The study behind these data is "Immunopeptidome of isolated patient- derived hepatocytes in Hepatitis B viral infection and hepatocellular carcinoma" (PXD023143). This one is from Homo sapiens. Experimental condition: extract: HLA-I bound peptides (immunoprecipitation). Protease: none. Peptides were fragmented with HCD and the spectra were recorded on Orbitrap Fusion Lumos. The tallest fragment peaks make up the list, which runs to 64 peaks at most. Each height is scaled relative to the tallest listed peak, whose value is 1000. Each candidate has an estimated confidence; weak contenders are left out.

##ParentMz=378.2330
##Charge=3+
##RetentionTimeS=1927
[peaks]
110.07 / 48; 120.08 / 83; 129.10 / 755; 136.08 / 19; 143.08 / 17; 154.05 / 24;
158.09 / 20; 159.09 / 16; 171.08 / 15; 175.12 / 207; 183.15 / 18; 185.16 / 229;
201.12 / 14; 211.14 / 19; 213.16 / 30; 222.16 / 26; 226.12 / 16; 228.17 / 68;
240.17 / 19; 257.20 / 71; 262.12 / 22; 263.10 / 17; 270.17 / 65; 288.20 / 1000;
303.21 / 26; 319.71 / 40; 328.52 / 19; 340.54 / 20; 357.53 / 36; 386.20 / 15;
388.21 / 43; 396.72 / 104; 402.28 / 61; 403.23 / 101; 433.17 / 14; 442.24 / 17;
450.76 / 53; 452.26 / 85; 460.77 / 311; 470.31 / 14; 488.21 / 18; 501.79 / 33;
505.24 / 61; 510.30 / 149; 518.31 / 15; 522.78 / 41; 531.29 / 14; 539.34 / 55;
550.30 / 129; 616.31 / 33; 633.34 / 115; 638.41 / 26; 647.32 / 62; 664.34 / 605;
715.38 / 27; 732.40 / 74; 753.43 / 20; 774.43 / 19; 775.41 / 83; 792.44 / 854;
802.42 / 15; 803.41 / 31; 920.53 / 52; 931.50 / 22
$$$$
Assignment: IVKKNFDLR
Confidence: confident, 99%
Molecular formula: C52H89N15O13
Theoretical neutral mass: 1131.6764 Da
Intensity explained: 71%
Order not shown by the fragments: none
Ion assignments: 175.12 -> y1, 288.20 -> y2, 403.23 -> y3, 550.30 -> y4, 664.34 -> y5, 792.44 -> y6, 396.72 -> y6^2, 920.53 -> y7, 460.77 -> y7^2, 510.30 -> y8^2, 340.54 -> y8^3, 213.16 -> b2, 158.09 -> y1-NH3, 386.20 -> y3-NH3, 647.32 -> y5-NH3, 774.43 -> y6-H2O, 775.41 -> y6-NH3, 388.21 -> y6-NH3^2, 452.26 -> y7-NH3^2, 501.79 -> y8-NH3^2, 185.16 -> a2, 228.17 -> int. VK, 257.20 -> int. KK, 262.12 -> int. NF, 263.10 -> int. FD, 470.31 -> int. VKKN, 505.24 -> int. KNFD, 518.31 -> int. KKNF, 120.08 -> immonium F
Likely interfering peptide: SM[+15.9949]FDVHVKR, 3+, precursor 378.86. Ions: 303.21 -> y2, 402.28 -> y3, 539.34 -> y4, 638.41 -> y5, 753.43 -> y6